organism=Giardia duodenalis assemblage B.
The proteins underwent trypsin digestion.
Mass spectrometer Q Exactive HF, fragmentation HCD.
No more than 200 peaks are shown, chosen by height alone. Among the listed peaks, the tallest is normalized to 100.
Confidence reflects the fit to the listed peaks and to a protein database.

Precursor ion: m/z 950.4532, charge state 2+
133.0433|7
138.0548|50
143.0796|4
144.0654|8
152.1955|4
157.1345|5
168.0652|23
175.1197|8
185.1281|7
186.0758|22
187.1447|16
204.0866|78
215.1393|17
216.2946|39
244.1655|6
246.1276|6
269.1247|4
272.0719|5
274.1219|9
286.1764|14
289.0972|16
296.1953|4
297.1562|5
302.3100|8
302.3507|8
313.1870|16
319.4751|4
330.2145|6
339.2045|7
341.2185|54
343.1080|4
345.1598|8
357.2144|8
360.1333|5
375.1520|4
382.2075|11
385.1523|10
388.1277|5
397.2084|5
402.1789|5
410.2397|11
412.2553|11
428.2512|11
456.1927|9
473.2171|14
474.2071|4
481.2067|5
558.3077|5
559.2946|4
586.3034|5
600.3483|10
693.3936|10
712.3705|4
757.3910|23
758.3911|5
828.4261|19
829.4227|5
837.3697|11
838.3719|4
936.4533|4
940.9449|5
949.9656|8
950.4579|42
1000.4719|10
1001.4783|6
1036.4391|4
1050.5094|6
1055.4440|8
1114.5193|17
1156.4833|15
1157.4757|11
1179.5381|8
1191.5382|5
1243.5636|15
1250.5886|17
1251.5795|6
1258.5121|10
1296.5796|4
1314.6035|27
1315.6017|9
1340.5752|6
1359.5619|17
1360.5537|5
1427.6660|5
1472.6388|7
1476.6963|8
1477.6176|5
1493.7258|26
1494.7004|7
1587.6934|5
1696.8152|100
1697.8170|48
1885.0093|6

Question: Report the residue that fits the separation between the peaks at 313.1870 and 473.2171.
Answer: The interval measures 160.0301 and matches cysteine (C) with carbamidomethylation, residue mass 160.0306.

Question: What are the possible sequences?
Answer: IAQC[Carbamidomethyl]IAENGDAPTM[Oxidation]APPK [99%]

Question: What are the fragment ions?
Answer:
| m/z | ion |
|---|---|
| 133.0433 | imm C(cam) |
| 157.1345 | a2 |
| 185.1281 | b2 |
| 244.1655 | y2 |
| 313.1870 | b3 |
| 341.2185 | y3 |
| 345.1598 | internal C[Carbamidomethyl]IA |
| 360.1333 | internal AQC[Carbamidomethyl] |
| 402.1789 | internal QC[Carbamidomethyl]I |
| 412.2553 | y4 |
| 456.1927 | b4-17 |
| 473.2171 | b4 |
| 558.3077 | a5 |
| 559.2946 | y5 |
| 586.3034 | b5 |
| 693.3936 | y7-64 |
| 757.3910 | y7 |
| 758.3911 | y7+i |
| 828.4261 | y8 |
| 829.4227 | y8+i |
| 1000.4719 | y10 |
| 1001.4783 | y10+i |
| 1055.4440 | b10-17 |
| 1114.5193 | y11 |
| 1243.5636 | y12 |
| 1296.5796 | y13-18 |
| 1314.6035 | y13 |
| 1315.6017 | y13+i |

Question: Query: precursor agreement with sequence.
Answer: Using the theoretical m/z of 950.4506, one obtains an error of +2.7 ppm.